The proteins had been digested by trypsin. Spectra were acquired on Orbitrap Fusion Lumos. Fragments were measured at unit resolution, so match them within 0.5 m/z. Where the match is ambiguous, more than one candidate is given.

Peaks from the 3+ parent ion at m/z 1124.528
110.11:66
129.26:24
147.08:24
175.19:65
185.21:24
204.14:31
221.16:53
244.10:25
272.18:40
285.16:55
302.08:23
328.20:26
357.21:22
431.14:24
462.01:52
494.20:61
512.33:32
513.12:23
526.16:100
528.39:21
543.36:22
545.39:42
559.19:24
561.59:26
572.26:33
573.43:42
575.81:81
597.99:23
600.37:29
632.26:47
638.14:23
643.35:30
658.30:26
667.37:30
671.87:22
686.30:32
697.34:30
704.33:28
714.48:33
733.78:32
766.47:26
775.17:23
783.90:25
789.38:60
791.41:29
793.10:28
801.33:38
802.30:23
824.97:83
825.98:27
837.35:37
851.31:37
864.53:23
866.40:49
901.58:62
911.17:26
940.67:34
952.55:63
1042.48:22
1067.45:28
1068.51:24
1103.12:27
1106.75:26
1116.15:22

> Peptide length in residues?
30 residues long.

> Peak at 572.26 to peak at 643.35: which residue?
Spacing 71.09 -> alanine (A), residue mass 71.04.

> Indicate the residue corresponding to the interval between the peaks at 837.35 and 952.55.
The gap is 115.20, which matches aspartate (D), residue mass 115.03.

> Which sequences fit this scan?
HM(+15.99)TADAAAHEVIEGQATALEELDDEYLKER 98%

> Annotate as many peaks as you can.
110.11 [imm H], 175.19 [y1], 285.16 [b2], 462.01 [b9²⁺], 528.39 [y4-NH3], 545.39 [y4], 572.26 [b5], 575.81 [b11²⁺], 632.26 [b12²⁺], 643.35 [b6], 714.48 [b7], 789.38 [b15²⁺], 824.97 [b16²⁺], 837.35 [y6], 911.17 [b18²⁺], 952.55 [y7], 1067.45 [y8], 1068.51 [y8+i]

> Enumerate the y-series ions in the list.
y1, y4, y6, y7 and y8.